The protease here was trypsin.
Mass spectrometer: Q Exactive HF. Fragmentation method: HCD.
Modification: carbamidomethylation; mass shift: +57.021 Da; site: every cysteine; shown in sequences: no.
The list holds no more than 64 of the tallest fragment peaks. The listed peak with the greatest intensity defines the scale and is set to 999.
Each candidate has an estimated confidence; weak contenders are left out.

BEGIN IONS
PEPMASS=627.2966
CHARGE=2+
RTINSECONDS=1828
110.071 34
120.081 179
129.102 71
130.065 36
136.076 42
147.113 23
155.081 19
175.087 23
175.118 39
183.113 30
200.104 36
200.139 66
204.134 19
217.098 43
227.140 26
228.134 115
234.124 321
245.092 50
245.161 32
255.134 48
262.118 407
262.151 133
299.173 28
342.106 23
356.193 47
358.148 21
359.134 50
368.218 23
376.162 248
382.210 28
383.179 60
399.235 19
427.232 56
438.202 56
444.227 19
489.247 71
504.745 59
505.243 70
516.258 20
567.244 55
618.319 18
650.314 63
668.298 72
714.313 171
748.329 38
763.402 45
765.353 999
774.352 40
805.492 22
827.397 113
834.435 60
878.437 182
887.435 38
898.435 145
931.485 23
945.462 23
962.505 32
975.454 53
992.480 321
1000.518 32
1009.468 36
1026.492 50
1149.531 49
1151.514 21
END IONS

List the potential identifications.
NFNLPYQDSR, probability 99%

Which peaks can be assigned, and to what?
{"120.081": "Imm-F", "136.076": "Imm-Y", "175.118": "y1", "200.139": "NL-CO internal", "228.134": "NL internal", "234.124": "a2", "245.092": "b2-NH3", "262.118": "b2", "262.151": "y2", "358.148": "b3-H2O", "359.134": "b3-NH3", "376.162": "b3", "383.179": "y6++", "489.247": "b4", "505.243": "y4", "668.298": "y5", "748.329": "y6-NH3", "765.353": "y6", "878.437": "y7", "975.454": "y8-NH3", "992.480": "y8"}

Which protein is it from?
ATP-binding cassette sub-family F member 1 (F2P81_001339, A0A6A4TJH7), residues 511 to 520 (not unique: other genes encoding it, 2).